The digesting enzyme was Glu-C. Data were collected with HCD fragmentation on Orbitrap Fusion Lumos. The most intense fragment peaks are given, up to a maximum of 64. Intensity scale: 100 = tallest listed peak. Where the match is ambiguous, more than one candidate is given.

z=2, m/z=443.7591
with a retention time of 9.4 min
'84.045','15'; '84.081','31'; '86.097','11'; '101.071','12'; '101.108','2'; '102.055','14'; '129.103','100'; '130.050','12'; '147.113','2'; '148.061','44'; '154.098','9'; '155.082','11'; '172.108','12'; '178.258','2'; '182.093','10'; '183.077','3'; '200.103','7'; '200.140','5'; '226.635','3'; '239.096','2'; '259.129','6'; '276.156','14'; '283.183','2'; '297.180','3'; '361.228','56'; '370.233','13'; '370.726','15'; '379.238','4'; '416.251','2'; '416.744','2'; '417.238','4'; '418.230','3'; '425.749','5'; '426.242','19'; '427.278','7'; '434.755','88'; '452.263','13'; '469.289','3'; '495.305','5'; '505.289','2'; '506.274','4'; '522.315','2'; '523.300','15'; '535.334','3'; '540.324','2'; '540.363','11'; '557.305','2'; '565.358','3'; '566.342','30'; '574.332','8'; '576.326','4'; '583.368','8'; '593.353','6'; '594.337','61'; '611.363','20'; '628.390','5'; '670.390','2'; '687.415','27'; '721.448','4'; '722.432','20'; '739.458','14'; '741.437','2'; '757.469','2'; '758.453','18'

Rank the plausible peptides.
  QAIRAAKE: secure

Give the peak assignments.
148.061: y1 | 276.156: y2 | 418.230: y4 | 574.332: y5 | 687.415: y6 | 758.453: y7 | 200.103: b2 | 469.289: b4 | 540.324: b5 | 611.363: b6 | 739.458: b7 | 370.233: b7++ | 130.050: y1-H2O | 259.129: y2-NH3 | 557.305: y5-NH3 | 670.390: y6-NH3 | 370.726: y7-H2O++ | 182.093: b2-H2O | 183.077: b2-NH3 | 452.263: b4-NH3 | 226.635: b4-NH3++ | 522.315: b5-H2O | 523.300: b5-NH3 | 593.353: b6-H2O | 594.337: b6-NH3 | 297.180: b6-H2O++ | 721.448: b7-H2O | 722.432: b7-NH3 | 361.228: b7-H2O++ | 101.071: a1 | 172.108: a2 | 583.368: a6 | 434.755: prec-H2O++ | 200.140: int. AK | 427.278: int. RAAK | 84.045: E-H2O immonium | 84.081: K-NH3 immonium | 86.097: L/I immonium | 101.108: K immonium | 102.055: E immonium

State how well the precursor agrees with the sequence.
Against the calculated m/z of 443.7589, the error is +0.5 ppm.

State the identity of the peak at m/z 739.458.
Ion: b7. m/z: 739.458. Corresponds to the first 7 residues (QAIRAAK), charge 1+.

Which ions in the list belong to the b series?
b2, b4, b5, b6 and b7.

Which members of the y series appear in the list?
y1, y2, y4, y5, y6 and y7.